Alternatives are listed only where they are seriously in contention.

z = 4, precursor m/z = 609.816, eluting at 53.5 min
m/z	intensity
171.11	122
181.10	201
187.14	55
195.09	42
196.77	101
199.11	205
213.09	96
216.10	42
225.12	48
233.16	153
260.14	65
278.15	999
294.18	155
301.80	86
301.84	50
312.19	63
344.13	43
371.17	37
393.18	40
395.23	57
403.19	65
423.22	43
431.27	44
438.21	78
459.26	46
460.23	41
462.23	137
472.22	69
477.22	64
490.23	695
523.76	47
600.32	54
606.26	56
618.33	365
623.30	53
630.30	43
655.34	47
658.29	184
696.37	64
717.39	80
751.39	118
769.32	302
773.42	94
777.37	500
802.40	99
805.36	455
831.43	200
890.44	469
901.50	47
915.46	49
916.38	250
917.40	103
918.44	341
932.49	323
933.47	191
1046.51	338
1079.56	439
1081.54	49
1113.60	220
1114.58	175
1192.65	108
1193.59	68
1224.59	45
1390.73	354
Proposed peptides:
  HGDKGYFIQPTIFTNVKPDMK 0.99
Mods: none; Elemental formula: C112H170N28O31S; Monoisotopic mass: 2435.2308 Da; Explained intensity: 69%; Backbone bonds with an ion: 15 of 20; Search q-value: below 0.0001; Source protein: Aldehyde dehydrogenase (SMACR_08869, A0A8S8ZEQ2); Taxon: Sordaria macrospora; Measured neutral mass: 2435.235 Da
Peaks accounted for:
171.11	122	none
181.10	201	internal-PT-H2O
187.14	55	none
195.09	42	b2
196.77	101	none
199.11	205	internal-PT
213.09	96	internal-PD
216.10	42	internal-TN
225.12	48	none
233.16	153	none
260.14	65	y2-H2O
278.15	999	y2
294.18	155	internal-PTI-H2O
301.80	86	none
301.84	50	none
312.19	63	internal-PTI
344.13	43	internal-PDM
371.17	37	none
393.18	40	y3
395.23	57	none
403.19	65	b7^2+
423.22	43	none
431.27	44	none
438.21	78	b4
459.26	46	internal-PTIF
460.23	41	none
462.23	137	internal-FTNV
472.22	69	y4-H2O
477.22	64	b5-H2O
490.23	695	y4
523.76	47	b9^2+
600.32	54	y5-H2O
606.26	56	none
618.33	365	y5
623.30	53	none
630.30	43	a6
655.34	47	none
658.29	184	b6
696.37	64	none
717.39	80	y6
751.39	118	y13-NH3^2+
769.32	302	none
773.42	94	none
777.37	500	a7
802.40	99	none
805.36	455	b7
831.43	200	y7
890.44	469	none
901.50	47	none
915.46	49	y8-NH3
916.38	250	none
917.40	103	none
918.44	341	b8
932.49	323	y8
933.47	191	none
1046.51	338	b9
1079.56	439	y9
1081.54	49	none
1113.60	220	none
1114.58	175	none
1192.65	108	y10
1193.59	68	none
1224.59	45	none
1390.73	354	y12

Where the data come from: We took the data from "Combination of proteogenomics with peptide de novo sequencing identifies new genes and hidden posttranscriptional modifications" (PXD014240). The sample was prepared from Sordaria macrospora. Recorded for this sample: strain: R19027 (wild type); genotype: wild type; genome: PRJNA391581; material: mycelium; time: 7 days; medium: BMM liquid medium; method: trypsin digestion, pH 8. For digestion, trypsin was used.